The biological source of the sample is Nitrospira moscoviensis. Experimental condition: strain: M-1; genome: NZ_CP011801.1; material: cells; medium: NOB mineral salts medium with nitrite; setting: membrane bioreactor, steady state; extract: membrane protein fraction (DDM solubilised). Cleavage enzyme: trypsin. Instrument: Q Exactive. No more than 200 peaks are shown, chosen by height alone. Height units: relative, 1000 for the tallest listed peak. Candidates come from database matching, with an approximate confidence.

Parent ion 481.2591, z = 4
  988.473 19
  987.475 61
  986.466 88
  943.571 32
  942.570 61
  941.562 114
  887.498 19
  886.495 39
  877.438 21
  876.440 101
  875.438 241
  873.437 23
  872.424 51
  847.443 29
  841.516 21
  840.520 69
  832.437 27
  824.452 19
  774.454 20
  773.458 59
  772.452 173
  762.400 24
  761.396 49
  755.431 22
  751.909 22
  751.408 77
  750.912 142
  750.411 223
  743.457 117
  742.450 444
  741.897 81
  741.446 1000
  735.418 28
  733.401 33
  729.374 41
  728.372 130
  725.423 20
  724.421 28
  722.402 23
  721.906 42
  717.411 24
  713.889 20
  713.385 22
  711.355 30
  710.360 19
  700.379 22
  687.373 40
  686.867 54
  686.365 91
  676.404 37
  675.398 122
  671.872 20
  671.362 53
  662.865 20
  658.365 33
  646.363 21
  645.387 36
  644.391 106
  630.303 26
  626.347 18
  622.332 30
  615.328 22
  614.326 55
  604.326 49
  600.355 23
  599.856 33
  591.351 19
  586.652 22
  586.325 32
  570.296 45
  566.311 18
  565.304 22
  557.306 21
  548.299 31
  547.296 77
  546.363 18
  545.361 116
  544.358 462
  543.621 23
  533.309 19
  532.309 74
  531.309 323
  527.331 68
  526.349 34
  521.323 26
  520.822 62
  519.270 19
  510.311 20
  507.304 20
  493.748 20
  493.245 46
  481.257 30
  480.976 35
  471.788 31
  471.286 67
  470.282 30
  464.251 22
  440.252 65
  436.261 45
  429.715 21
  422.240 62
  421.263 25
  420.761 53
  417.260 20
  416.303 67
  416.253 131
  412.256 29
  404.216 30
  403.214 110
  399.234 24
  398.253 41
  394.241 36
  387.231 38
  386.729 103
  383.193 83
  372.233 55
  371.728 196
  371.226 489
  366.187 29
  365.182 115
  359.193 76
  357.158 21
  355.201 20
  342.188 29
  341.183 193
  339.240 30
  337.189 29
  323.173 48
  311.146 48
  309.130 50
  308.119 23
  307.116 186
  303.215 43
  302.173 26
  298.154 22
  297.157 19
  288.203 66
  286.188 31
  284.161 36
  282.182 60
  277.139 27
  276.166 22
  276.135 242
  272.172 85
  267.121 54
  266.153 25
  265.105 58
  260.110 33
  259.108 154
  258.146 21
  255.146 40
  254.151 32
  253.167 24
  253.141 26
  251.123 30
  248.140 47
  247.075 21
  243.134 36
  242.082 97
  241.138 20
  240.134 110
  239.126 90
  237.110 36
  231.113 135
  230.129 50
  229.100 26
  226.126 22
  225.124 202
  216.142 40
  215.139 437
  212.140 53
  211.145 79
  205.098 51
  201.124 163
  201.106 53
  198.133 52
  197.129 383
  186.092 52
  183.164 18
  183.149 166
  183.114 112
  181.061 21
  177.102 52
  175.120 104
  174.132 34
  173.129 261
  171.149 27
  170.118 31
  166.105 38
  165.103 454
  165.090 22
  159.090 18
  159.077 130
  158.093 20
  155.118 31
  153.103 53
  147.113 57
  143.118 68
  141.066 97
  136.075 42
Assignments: 147.113 [y1]; 303.215 [y2]; 416.303 [y3]; 544.358 [y4]; 675.398 [y5]; 772.452 [y6]; 386.729 [y6++]; 886.495 [y7]; 721.906 [y12++]; 750.411 [y13++]; 276.135 [b2]; 286.188 [y2-NH3]; 526.349 [y4-H2O]; 527.331 [y4-NH3]; 755.431 [y6-NH3]; 662.865 [y11-NH3++]; 713.385 [y12-NH3++]; 741.897 [y13-NH3++]; 259.108 [b2-NH3]; 248.140 [a2]; 481.257 [parent++++]; 260.110 [b2-NH3 iso1]; 277.139 [b2 iso1]; 387.231 [y6++ iso1]; 545.361 [y4 iso1]; 546.363 [y4 iso2]; 676.404 [y5 iso1]; 713.889 [y12-NH3++ iso1]; 722.402 [y12++ iso1]; 750.912 [y13++ iso1]; 751.408 [y13++ iso2]; 751.909 [y13++ iso3]; 773.458 [y6 iso1]; 774.454 [y6 iso2]; 887.498 [y7 iso1]
Peptide matches:
1. FQFGTGRLENPMQIRK: 0.99
Modifications: none
Share of listed intensity explained: 19%
Species: Nitrospira moscoviensis
Residues the ladder does not order: F1-Q2, T5-E9